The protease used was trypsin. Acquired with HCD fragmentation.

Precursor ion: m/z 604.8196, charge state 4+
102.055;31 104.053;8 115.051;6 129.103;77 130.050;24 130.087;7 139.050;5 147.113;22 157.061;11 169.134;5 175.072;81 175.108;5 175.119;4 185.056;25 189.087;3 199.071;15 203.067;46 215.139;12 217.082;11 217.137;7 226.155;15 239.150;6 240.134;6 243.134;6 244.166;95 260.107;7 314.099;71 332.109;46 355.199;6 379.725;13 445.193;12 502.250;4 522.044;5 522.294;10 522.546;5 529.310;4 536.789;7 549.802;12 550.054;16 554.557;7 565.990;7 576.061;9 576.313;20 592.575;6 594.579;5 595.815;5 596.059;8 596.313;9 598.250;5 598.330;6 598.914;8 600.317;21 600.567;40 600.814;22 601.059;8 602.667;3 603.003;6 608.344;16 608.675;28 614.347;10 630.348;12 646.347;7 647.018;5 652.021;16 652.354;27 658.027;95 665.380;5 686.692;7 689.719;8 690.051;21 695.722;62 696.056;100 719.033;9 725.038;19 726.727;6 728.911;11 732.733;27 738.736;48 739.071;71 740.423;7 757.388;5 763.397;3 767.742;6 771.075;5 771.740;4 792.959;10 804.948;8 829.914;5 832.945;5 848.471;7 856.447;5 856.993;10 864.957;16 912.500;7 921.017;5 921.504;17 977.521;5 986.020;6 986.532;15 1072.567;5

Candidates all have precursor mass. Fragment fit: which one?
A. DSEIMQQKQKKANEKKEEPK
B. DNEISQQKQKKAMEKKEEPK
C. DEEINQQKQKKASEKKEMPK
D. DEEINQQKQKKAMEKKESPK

It's A: DSEIMQQKQKKANEKKEEPK. Ion types: b and y; matched: 24 for A, 10 for B, 5 for C and 5 for D.

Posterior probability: 99%
Fragment matches:
147.11 y1
244.17 y2
502.25 y4
630.35 y5
379.73 y6++
1072.57 y9
536.79 y9++
728.91 y12++
792.96 y13++
856.99 y14++
921.02 y15++
614.35 y15+++
986.53 y16++
658.03 y16+++
695.72 y17+++
522.04 y17++++
738.74 y18+++
767.74 y19+++
576.06 y19++++
203.07 b2
332.11 b3
445.19 b4
829.91 b14++
596.31 b15+++
725.04 b18+++
757.39 b19+++
129.10 y1-H2O
130.09 y1-NH3
226.16 y2-H2O
355.20 y3-H2O
848.47 y14-NH3++
912.50 y15-NH3++
185.06 b2-H2O
314.10 b3-H2O
175.07 a2
600.32 precursor-H2O++++
600.57 precursor-NH3++++
189.09 int. SE-CO
199.07 int. SE-H2O
215.14 int. EI-CO
217.08 int. SE
243.13 int. EI
260.11 int. MQ
102.06 immonium E
104.05 immonium M
522.29 y17++++ isotope
522.55 y17++++ 2nd isotope
576.31 y19++++ isotope
600.81 precursor-NH3++++ isotope
601.06 precursor-NH3++++ 2nd isotope
696.06 y17+++ isotope
739.07 y18+++ isotope